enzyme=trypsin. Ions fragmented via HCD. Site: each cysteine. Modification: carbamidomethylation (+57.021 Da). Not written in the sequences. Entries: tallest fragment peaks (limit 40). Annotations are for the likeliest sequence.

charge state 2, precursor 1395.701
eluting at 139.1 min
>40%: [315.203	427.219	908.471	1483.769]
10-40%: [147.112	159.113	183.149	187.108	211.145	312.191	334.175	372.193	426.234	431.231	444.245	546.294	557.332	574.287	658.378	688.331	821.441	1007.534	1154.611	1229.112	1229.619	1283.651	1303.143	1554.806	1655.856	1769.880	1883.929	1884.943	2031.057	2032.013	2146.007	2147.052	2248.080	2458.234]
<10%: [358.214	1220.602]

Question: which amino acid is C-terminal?
Lysine, K.

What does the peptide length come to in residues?
The peptide is 25 residues long.

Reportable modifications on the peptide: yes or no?
No, there is none to report.

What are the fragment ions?
147.11 → y1 +K
315.20 → y3 +PA
444.25 → y4 +E
557.33 → y5 +L
658.38 → y6 +T
821.44 → y7 +Y
908.47 → y8 +S
1007.53 → y9 +V
1154.61 → y10 +F
1283.65 → y11 +E
1483.77 → y13 +SL
1554.81 → y14 +A
1655.86 → y15 +T
1769.88 → y16 +N
1883.93 → y17 +N
1229.11 → y22^2
187.11 → b2 +SV
334.18 → b3 +F
431.23 → b4 +P
426.23 → y4-H2O
427.22 → y4-NH3
1220.60 → y22-NH3^2
159.11 → a2
183.15 → int(PI-CO)
211.15 → int(PI)
312.19 → int(PIT)
358.21 → int(FPI)
574.29 → int(PITDF)
688.33 → int(PITDFN)
1229.62 → y22^2 M+1
1884.94 → y17 M+1

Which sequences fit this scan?
SVFPITDFNNTASLEFVSYTLEPAK, very high, 99%

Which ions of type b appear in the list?
b2, b3 and b4.